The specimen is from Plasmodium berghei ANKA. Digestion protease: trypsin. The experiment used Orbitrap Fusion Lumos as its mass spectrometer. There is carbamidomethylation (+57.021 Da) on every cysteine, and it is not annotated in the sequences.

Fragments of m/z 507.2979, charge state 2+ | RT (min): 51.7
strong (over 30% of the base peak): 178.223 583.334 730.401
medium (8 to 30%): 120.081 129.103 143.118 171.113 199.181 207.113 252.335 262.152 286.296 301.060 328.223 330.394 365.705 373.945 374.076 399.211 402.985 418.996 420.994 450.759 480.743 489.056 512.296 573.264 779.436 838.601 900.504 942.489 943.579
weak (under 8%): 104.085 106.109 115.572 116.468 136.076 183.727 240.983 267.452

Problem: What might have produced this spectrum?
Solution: {"LGIFALHSR": "99%"}

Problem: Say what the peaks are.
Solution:
mz,ion
120.08,F immonium
143.12,a2
171.11,b2
262.15,y2
365.71,y6++
399.21,y3
450.76,y8++
512.30,y4
583.33,y5
730.40,y6
900.50,y8